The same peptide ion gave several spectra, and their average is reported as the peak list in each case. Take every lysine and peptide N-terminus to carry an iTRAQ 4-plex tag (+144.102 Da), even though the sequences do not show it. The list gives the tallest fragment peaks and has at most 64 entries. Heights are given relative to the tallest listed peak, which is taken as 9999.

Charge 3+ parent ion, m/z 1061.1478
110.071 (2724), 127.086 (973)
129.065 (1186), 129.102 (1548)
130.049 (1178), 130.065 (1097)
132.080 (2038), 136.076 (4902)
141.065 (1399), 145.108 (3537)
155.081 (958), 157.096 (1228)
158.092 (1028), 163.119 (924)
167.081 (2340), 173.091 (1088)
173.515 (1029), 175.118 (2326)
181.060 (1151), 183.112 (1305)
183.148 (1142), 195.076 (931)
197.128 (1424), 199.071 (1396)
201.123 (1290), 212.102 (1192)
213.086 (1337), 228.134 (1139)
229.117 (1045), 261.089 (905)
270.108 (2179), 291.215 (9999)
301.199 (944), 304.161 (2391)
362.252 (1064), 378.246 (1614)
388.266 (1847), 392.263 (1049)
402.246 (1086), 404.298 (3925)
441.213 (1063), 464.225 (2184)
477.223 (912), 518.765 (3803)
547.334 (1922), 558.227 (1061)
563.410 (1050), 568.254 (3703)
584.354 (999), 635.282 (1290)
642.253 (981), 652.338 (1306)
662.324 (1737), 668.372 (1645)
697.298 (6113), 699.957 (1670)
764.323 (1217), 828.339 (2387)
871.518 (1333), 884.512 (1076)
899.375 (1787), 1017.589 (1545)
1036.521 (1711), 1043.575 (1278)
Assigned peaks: y1 +R at 175.118; y2 +E at 304.161; y5 +MAE at 635.282; y6 +E at 764.323; y7 +K at 1036.521; y7(2+) at 518.765; b3 +YME at 568.254; b4 +E at 697.298; b5 +M at 828.339; b6 +A at 899.375; y1-NH3 at 158.092; imm Y at 136.076; tag ion at 145.108
What it could be: {"YMEEMADTADAIEMATLDKEMAEER": "high"}
Modified residues: only the fixed ones
Calculated monoisotopic mass: 3180.4215 Da
Backbone bonds with an ion: 9 of 24

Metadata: The analysed material came from Plasmodium falciparum. Peptides were fragmented with HCD.